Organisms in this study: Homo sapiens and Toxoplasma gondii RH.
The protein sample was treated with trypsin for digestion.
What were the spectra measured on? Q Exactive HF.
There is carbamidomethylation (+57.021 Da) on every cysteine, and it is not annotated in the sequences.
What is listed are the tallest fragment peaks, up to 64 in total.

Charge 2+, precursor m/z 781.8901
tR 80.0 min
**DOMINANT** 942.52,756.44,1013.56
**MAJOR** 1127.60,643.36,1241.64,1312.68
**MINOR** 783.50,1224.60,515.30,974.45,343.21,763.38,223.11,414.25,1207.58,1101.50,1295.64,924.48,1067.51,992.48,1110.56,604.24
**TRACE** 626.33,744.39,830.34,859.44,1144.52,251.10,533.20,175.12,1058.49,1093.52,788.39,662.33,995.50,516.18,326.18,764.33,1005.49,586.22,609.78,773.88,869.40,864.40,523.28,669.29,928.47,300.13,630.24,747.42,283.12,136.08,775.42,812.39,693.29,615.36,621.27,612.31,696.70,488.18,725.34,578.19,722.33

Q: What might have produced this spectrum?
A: SYANNAWLQTAPAR
Conf.: confident
Runners-up: none

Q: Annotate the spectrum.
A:
mz,ion
175.12,y1
343.21,y3
414.25,y4
515.30,y5
643.36,y6
756.44,y7
942.52,y8
1013.56,y9
1127.60,y10
1241.64,y11
1312.68,y12
251.10,b2
621.27,b6
326.18,y3-NH3
626.33,y6-NH3
533.20,b5-NH3
604.24,b6-NH3
223.11,a2
136.08,Y immonium
Likely interfering peptide: YRVENLYEGPM[Oxidation]DDEAAQGIR (3+, m/z 781.36): y6 615.36, b5 662.33, b6 775.42, y9 974.45